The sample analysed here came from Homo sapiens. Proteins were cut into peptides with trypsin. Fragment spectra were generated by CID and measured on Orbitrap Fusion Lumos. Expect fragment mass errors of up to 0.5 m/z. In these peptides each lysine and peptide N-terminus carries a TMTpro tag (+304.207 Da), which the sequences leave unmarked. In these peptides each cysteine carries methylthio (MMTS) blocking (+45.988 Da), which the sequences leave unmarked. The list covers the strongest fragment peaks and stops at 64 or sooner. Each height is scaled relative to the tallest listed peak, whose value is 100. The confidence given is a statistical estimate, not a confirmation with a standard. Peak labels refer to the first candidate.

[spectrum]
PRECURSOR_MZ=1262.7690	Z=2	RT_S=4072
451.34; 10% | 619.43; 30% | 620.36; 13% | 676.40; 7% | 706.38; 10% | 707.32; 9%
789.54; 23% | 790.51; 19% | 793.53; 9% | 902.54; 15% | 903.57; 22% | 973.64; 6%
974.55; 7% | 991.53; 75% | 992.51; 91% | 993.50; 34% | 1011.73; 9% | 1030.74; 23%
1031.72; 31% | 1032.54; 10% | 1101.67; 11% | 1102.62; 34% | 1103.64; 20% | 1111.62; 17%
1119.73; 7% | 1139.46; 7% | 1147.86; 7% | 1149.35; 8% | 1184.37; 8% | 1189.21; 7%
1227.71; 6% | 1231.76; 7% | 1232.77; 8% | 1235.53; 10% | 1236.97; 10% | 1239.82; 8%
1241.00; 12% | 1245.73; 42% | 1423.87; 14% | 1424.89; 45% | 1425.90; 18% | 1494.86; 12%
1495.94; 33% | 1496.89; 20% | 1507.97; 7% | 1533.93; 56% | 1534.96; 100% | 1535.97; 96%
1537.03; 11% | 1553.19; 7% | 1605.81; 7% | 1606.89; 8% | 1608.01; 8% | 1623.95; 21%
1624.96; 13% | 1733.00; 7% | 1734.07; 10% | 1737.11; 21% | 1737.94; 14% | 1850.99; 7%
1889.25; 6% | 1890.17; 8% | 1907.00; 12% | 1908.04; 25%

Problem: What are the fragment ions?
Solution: {"y_1": 451.34, "y_3": 619.43, "y_4": 706.38, "y_5": 793.53, "y_7": 991.53, "y_8": 1423.87, "y_9": 1494.86, "b_4": 676.40, "b_5": 789.54, "b_6": 902.54, "b_7": 1030.74, "b_8": 1101.67, "b_9": 1533.93, "y_7-NH3": 974.55, "y_10-NH3": 1605.81, "y_3 isotope": 620.36, "y_10-NH3 isotope": 1606.89}

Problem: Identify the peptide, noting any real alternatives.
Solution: {"SLGNILQAKPTSSPAK": 0.99}

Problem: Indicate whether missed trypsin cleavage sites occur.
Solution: No, none.

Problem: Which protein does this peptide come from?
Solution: Treacle protein (TCOF1, Q13428), residues 571 to 586.